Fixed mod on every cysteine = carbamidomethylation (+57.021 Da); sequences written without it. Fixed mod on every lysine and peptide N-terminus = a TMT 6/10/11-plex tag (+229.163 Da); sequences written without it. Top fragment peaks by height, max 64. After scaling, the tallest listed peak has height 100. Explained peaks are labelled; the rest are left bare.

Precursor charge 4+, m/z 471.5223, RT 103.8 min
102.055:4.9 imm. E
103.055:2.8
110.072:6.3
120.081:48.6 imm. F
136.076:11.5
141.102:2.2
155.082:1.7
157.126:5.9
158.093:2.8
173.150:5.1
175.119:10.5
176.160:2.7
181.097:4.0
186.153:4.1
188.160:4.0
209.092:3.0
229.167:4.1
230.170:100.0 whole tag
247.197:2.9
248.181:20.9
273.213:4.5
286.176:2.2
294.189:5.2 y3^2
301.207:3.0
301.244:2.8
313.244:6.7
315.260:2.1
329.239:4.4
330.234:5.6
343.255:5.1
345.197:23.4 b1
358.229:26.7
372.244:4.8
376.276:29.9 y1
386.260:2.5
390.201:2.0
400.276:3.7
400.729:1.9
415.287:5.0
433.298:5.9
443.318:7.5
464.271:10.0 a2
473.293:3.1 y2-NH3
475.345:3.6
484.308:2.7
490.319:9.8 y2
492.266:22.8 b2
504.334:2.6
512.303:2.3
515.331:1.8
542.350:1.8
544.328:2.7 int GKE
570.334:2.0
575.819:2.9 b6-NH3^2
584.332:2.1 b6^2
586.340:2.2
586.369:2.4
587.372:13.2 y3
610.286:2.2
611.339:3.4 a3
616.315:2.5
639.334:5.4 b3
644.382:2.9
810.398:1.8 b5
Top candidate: DFFNGKEPNK
Estimated confidence: 99%
Alternatives: -
Calculated monoisotopic mass: 1882.0557 Da; Precursor mass error: +2.3 ppm; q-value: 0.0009; Protein's organism: Emiliania huxleyi; Residues the ladder does not order: N4-G5

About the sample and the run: The origin of the sample is Emiliania huxleyi. The protein sample was treated with trypsin for digestion. MS instrument: Q Exactive HF | fragmentation: HCD.